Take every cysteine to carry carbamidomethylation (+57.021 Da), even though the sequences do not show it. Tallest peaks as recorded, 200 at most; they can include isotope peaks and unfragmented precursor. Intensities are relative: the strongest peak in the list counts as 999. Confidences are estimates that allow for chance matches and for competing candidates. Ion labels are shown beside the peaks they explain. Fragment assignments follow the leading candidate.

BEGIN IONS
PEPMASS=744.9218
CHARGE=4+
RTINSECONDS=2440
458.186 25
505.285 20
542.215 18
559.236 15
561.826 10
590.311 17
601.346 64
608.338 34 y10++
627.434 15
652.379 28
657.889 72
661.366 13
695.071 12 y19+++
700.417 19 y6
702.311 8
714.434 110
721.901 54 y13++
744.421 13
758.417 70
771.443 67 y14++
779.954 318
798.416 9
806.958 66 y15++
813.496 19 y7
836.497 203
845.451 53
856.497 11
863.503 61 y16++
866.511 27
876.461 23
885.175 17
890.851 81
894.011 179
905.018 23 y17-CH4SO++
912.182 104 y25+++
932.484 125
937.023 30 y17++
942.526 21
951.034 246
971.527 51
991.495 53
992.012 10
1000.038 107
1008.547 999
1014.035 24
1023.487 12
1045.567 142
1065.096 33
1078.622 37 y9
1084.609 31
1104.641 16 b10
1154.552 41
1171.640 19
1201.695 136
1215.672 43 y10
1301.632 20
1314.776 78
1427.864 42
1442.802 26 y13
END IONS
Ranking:
1. LEPTRPSIPIM(ox)LAVGAVHQHLIQNGLR | 90%
Modified residues: oxidation on M11; Elemental formula: C132H222N40O36S; Calculated mass: 2975.6491 Da; Bonds covered: 11 of 26; Precursor neutral mass: 2975.658 Da; Order not shown by the fragments: L1-E2, P3-I8, P9-I10, G15-V17, Q19-H20, I22-R27

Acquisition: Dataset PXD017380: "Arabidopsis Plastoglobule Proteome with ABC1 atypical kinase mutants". The sample comes from Arabidopsis thaliana. Experimental condition: strain: Col-0; time: 2.5 weeks growth; medium: soil, 16 hour photoperiod. The protease used was trypsin. These spectra were measured on Q Exactive.